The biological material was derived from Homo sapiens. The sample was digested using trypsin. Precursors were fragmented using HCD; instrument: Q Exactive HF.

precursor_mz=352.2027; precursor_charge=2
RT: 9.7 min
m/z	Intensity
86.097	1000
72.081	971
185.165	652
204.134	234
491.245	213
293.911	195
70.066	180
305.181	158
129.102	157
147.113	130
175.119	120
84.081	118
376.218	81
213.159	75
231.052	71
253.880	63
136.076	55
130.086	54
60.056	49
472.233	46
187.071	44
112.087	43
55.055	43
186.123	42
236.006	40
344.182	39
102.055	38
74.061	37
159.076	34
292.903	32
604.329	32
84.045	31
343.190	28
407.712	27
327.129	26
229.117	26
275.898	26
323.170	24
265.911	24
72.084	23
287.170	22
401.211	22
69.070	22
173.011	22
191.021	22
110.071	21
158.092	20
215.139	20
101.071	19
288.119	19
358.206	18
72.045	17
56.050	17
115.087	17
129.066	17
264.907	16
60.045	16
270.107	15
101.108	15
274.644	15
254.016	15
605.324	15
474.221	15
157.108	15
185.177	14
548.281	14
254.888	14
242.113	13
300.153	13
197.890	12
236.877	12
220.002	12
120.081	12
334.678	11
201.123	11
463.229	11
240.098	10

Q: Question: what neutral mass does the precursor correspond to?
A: From (m/z − 1.00728) × 2 we get 702.391 Da.

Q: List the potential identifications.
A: VIDATGK (99%)

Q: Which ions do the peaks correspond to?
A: 72.081 V immonium, 74.061 T immonium, 84.081 K-NH3 immonium, 86.097 L/I immonium, 101.108 K immonium, 129.102 y1-H2O, 130.086 y1-NH3, 147.113 y1, 159.076 int(TG), 185.165 a2, 186.123 y2-H2O, 187.071 int(DA), 201.123 int(ID-CO), 204.134 y2, 213.159 b2, 229.117 int(ID), 270.107 int(DAT-H2O), 287.170 y3-H2O, 288.119 int(DAT), 300.153 int(IDA), 305.181 y3, 358.206 y4-H2O, 376.218 y4, 474.221 y5-NH3, 491.245 y5, 604.329 y6

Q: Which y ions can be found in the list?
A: y1, y2, y3, y4, y5 and y6.

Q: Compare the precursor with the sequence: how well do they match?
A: The computed m/z is 352.2029; the error is therefore -0.5 ppm.

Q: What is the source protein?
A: Dihydropyrimidinase-related protein 5 (DPYSL5, Q9BPU6), residues 50 to 56.